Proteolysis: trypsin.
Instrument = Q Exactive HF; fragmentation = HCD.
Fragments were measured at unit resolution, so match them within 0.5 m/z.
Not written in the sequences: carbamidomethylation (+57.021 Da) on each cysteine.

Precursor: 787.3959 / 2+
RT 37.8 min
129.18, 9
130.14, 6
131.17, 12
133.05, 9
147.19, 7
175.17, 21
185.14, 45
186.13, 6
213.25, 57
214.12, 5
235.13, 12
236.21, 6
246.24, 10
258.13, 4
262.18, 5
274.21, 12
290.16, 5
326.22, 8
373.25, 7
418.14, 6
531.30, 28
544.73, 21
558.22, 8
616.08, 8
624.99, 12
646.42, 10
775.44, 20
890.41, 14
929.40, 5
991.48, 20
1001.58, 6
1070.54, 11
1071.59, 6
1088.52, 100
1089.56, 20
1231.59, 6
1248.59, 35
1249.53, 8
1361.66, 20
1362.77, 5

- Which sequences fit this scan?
  1. IVICPTDEDLKDR (0.99)

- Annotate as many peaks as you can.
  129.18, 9 [unknown]
130.14, 6 [unknown]
131.17, 12 [unknown]
133.05, 9 [unknown]
147.19, 7 [unknown]
175.17, 21 [y1]
185.14, 45 [a2]
186.13, 6 [unknown]
213.25, 57 [b2]
214.12, 5 [unknown]
235.13, 12 [unknown]
236.21, 6 [unknown]
246.24, 10 [unknown]
258.13, 4 [unknown]
262.18, 5 [unknown]
274.21, 12 [unknown]
290.16, 5 [y2]
326.22, 8 [b3]
373.25, 7 [unknown]
418.14, 6 [y3]
531.30, 28 [y4]
544.73, 21 [y9++]
558.22, 8 [unknown]
616.08, 8 [unknown]
624.99, 12 [y10++]
646.42, 10 [y5]
775.44, 20 [y6]
890.41, 14 [y7]
929.40, 5 [unknown]
991.48, 20 [y8]
1001.58, 6 [unknown]
1070.54, 11 [y9-H2O]
1071.59, 6 [unknown]
1088.52, 100 [y9]
1089.56, 20 [y9 iso1]
1231.59, 6 [y10-NH3]
1248.59, 35 [y10]
1249.53, 8 [y10 iso1]
1361.66, 20 [y11]
1362.77, 5 [y11 iso1]

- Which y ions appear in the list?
  y1, y2, y3, y4, y5, y6, y7, y8, y9, y10 and y11.

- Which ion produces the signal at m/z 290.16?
  The ion y2 accounts for m/z 290.16: the last 2 residues (DR), charge 1+.

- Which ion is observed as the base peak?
  You are looking at y9 at m/z 1088.52, which corresponds to the last 9 residues (PTDEDLKDR), charge 1+.

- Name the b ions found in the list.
  b2 and b3.